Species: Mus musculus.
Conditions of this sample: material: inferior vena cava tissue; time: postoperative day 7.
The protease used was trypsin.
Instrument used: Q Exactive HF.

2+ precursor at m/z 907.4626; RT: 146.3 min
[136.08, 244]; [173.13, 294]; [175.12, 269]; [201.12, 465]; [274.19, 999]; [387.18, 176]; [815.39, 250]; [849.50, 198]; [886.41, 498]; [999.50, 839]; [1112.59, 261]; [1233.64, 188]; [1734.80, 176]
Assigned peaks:
y1 +R: 175.12
y2 +V: 274.19
y7: 815.39
y8 +A: 886.41
y9 +L: 999.50
y10 +I: 1112.59
b2 +SL: 201.12
b4 +AD: 387.18
a2: 173.13
Best match: SLADVDTILAHTMGDVR
Probability correct: 0.99
Alternatives: n/a
Modified residues: none
Theoretical neutral mass: 1812.9040 Da
Error: +3.7 ppm
Cleavages seen: 8 of 16
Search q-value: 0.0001
Protein match: Laminin subunit beta-2 (Lamb2, Q61292)
Protein's organism: Mus musculus
Order not fixed by the main ion series: S1-L2, A3-D4, V5-T7, H11-D15